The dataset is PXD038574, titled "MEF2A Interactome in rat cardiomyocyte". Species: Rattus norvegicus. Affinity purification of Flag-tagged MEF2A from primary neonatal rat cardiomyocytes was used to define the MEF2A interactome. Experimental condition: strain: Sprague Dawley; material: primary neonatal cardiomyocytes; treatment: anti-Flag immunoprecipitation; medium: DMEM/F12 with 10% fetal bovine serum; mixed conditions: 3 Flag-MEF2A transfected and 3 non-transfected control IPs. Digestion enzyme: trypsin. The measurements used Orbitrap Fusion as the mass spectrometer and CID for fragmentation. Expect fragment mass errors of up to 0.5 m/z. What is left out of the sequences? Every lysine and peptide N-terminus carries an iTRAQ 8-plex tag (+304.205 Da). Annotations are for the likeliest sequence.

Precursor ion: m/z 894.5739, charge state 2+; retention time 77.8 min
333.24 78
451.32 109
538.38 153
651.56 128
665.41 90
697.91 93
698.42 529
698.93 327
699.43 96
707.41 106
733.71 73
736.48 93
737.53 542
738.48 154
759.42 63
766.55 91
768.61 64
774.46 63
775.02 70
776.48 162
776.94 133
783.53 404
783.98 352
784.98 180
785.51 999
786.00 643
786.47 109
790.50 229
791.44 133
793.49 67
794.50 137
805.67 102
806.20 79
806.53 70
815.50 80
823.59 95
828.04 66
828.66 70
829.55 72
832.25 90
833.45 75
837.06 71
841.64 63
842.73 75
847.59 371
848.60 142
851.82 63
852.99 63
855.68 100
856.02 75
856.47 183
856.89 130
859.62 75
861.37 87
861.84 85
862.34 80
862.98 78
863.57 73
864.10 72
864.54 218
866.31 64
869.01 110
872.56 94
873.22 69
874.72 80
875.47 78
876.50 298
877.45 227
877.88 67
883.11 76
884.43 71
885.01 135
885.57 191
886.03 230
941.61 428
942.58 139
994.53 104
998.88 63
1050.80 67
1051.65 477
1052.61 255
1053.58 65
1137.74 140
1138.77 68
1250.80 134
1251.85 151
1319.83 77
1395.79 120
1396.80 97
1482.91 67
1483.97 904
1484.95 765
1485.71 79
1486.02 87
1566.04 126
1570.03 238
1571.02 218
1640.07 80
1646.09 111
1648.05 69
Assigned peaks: y1 (451.32), y2 (538.38), y3 (651.56), y5 (847.59), y6 (994.53), y7 (1051.65), b1 (737.53), b2 (794.50), b3 (941.61), b5 (1137.74), b6 (1250.80), y5-18 (829.55), b2-18 (776.48), b7-18 (1319.83), a2 (766.55), prec-18^2 (885.57), b1 iso1 (738.48), y5 iso1 (848.60), b3 iso1 (942.58), y7 iso1 (1052.61), b5 iso1 (1138.77)
Assignment: KGFPVLSK (good, 95%)
Precursor error: -5.9 ppm; Share of listed intensity explained: 25%; Bonds covered: 6 of 7; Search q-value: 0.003; Precursor neutral mass: 1787.133 Da; Order not shown by the fragments: P4-V5